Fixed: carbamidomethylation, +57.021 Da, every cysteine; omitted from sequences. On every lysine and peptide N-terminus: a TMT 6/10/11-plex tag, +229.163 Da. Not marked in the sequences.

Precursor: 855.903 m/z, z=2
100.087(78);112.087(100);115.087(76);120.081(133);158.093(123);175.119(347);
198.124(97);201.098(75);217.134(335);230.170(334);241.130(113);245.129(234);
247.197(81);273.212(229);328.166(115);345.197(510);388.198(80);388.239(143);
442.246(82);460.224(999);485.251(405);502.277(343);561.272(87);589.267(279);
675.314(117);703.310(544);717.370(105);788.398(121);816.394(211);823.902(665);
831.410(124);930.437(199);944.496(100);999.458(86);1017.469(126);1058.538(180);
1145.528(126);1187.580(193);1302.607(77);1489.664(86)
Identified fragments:
  112.087 imm. R-NH3
  120.081 imm. F
  158.093 y1-NH3
  175.119 y1
  217.134 int PF-CO
  230.170 whole tag
  245.129 int PF
  345.197 b1
  460.224 b2
  502.277 y4-CH4SO
  561.272 a3
  589.267 b3
  675.314 a4
  703.310 b4
  717.370 y6-CH4SO
  788.398 a5
  816.394 b5
  823.902 prec-CH4SO++
  831.410 y7-CH4SO
  930.437 b6
  944.496 y8-CH4SO
  999.458 b7-H2O
  1017.469 b7
  1058.538 y9-CH4SO
  1145.528 b8
  1187.580 y10-CH4SO
  1302.607 y11-CH4SO
Sequence: DDENINSQPFM(+15.99)R (99%)
Mods: oxidation on M11 | Chemical formula: C68[13C]4H112N19[15N]O26S | Calculated mass: 1709.7882 Da | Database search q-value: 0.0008 | Organism: Emiliania huxleyi | Observed mass: 1709.791 Da | Order not shown by the fragments: P9-M11

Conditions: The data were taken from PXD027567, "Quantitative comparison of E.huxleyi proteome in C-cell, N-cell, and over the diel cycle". The sample was prepared from Emiliania huxleyi. The protease used was trypsin. Acquisition details: instrument Q Exactive HF, fragmentation HCD.